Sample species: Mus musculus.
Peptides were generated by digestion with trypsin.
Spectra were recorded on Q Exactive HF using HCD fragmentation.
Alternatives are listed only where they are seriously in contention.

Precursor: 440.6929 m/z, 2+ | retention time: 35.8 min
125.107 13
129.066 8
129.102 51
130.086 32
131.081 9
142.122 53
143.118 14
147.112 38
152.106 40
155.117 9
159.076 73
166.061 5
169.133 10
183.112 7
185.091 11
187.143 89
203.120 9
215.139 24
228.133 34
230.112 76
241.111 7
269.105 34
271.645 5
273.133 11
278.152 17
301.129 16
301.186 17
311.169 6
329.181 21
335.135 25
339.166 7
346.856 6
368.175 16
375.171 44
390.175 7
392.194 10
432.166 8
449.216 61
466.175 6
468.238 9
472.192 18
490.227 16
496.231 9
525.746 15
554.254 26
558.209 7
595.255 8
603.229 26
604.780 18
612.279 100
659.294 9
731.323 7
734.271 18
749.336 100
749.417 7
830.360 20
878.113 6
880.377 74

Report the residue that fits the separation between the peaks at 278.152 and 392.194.
The difference is 114.042, which corresponds to asparagine (N), residue mass 114.043.

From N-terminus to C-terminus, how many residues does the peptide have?
7 amino acid residues.

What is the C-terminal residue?
Lysine (K).

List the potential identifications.
MHYGNMK
ID confidence: 0.99

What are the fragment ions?
147.112 (y1), 278.152 (y2), 392.194 (y3), 449.216 (y4), 612.279 (y5), 749.336 (y6), 375.171 (y6++), 269.105 (b2), 432.166 (b3), 603.229 (b5), 734.271 (b6), 129.102 (y1-H2O), 130.086 (y1-NH3), 595.255 (y5-NH3), 241.111 (a2), 880.377 (parent), 335.135 (internal YGN), 466.175 (internal YGNM), 472.192 (internal HYGN)

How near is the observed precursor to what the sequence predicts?
theoretical_mz=440.6938; error=-2.1 ppm.

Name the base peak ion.
The signal at m/z 612.279 corresponds to y5, namely the last 5 residues (YGNMK), charge 1+.

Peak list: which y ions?
y1, y2, y3, y4, y5 and y6.

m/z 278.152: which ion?
What appears at m/z 278.152 is y2, namely the last 2 residues (MK), charge 1+.